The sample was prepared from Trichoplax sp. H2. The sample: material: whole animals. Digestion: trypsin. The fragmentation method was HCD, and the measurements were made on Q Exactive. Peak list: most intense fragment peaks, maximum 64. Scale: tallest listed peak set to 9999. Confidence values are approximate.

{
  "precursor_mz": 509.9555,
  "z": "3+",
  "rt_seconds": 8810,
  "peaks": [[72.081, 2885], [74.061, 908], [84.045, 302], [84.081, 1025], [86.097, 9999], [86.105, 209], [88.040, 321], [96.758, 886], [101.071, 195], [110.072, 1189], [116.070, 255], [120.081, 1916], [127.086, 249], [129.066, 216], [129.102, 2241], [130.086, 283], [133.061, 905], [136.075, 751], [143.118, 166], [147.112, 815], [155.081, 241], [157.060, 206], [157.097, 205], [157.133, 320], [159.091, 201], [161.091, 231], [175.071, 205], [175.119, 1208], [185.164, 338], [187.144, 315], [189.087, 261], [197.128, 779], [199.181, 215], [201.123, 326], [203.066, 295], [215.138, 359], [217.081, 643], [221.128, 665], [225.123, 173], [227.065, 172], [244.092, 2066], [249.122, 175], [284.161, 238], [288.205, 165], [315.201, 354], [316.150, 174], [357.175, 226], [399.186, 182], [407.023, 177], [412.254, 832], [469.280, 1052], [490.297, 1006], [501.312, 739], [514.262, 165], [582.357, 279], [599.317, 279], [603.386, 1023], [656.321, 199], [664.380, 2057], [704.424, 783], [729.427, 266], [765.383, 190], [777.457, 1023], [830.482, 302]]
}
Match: ALKDNGVTFIGPPAK
Match confidence: 99%
Alternative assignments: none
Mods: none
Calculated monoisotopic mass: 1526.8457 Da
Share of listed intensity explained: 55%
Bonds covered: 8 of 14
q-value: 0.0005
Precursor neutral mass: 1526.845 Da
Ion assignments:
72.081 → imm(V)
74.061 → y1++
84.081 → imm(K-NH3)
86.097 → imm(L/I)
88.040 → imm(D)
120.081 → imm(F)
127.086 → internal GP-CO
129.102 → y1-H2O+
130.086 → y1-NH3+
147.112 → y1+
155.081 → internal GP
157.097 → internal GV
157.133 → a2+
201.123 → y2-NH3+
221.128 → internal TF-CO
249.122 → internal TF
315.201 → y3+
412.254 → y4+
469.280 → y5+
582.357 → y6+
599.317 → b6+
729.427 → y7+
830.482 → y8+
Apparently also in the isolation window: SDLTITTIR (2+), giving y1+ 175.119, b2+ 203.066, y2+ 288.205, b3+ 316.150, y4+ 490.297, y5+ 603.386, y6+ 704.424